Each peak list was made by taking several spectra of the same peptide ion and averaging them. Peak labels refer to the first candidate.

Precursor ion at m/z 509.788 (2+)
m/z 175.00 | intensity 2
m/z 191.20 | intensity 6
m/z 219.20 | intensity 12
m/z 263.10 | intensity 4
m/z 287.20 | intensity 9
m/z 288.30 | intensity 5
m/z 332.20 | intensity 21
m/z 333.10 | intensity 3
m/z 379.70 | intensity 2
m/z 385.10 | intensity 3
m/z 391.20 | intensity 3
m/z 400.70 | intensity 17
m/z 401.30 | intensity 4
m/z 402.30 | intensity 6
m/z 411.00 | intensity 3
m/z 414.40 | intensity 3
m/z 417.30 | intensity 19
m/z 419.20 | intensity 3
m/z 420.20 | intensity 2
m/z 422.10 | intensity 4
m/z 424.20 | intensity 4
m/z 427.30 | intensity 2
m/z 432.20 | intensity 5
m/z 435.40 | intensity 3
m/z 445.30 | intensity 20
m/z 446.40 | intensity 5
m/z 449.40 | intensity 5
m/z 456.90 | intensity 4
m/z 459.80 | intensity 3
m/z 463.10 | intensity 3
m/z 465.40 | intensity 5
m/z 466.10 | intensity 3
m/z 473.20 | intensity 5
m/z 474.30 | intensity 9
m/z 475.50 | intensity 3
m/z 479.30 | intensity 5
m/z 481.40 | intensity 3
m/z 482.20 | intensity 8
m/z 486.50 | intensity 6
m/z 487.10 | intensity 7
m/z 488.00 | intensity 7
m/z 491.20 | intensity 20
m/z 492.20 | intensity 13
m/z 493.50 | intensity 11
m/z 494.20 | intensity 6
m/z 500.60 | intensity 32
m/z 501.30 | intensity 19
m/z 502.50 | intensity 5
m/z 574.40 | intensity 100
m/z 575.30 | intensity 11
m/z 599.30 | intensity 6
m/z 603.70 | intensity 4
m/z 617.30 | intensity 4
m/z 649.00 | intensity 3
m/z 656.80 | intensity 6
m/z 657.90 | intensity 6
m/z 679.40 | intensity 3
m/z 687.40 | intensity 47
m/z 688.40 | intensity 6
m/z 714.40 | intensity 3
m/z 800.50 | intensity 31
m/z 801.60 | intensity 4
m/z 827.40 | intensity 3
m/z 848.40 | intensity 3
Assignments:
- a2, 191.20
- b2, 219.20
- b3, 332.20
- y7²⁺, 400.70
- y3, 402.30
- a4, 417.30
- b4-H2O, 427.30
- b4, 445.30
- b4 iso1, 446.40
- a5, 474.30
- prec-H2O²⁺, 500.60
- y5, 574.40
- y5 iso1, 575.30
- b6-H2O, 599.30
- b6, 617.30
- y6, 687.40
- y6 iso1, 688.40
- b7-NH3, 714.40
- y7, 800.50
- y7 iso1, 801.60
- b8-NH3, 827.40
Candidate sequences: {"FALLGDNIR": "very strong"}
PTMs: none | Stretches of unproven order: F1-A2, G5-D6, N7-R9

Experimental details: The origin of the sample is Schizosaccharomyces pombe. The fragmentation method was CID. Expect fragment mass errors of up to 0.5 m/z.